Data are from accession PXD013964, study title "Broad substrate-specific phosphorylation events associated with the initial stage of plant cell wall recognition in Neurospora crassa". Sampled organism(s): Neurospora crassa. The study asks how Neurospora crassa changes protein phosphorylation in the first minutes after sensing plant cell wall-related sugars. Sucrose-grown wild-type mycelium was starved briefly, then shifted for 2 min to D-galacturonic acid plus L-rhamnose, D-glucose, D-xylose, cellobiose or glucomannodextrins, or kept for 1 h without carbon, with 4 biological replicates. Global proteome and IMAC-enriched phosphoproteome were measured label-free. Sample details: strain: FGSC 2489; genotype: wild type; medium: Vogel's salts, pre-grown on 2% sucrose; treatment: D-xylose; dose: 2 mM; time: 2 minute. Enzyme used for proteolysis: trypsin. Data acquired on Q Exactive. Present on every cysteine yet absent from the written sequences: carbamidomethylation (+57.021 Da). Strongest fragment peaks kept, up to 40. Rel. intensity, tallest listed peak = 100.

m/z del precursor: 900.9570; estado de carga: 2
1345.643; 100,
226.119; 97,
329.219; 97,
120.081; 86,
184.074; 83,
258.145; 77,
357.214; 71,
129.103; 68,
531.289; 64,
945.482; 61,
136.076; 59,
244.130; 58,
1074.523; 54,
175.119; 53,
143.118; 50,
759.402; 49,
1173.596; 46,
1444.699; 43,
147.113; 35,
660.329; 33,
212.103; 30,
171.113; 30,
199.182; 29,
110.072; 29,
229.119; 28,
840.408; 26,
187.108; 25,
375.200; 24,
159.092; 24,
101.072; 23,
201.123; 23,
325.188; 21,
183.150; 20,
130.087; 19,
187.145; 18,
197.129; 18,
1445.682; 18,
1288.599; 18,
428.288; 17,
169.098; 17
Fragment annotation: 143.118 internal GL-CO; 159.092 immonium W; 169.098 b2-H2O; 171.113 internal GL; 175.119 y1; 187.108 b2; 201.123 internal VE-CO; 226.119 b3-H2O; 229.119 internal VE; 244.130 b3; 258.145 internal SGL; 329.219 a4; 357.214 b4; 375.200 y3; 531.289 y5; 660.329 y6; 759.402 y7; 945.482 y8; 1074.523 y9; 1173.596 y10; 1345.643 y12; 1444.699 y13
Candidate: VSGLVGDVEWVEGVAER
How sure: 0.99
Modified residues: none | Theoretical neutral mass: 1799.9054 Da | Precursor mass error: -3.3 ppm | Bonds covered: 12 of 16 | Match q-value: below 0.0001 | Protein match: prephenate dehydratase (NCU00409, U9W8M3) | Location: 359-375 | Neutral mass: 1799.899 Da | Order not fixed by the main ion series: V1-S2, G6-D7, G13-V14, A15-E16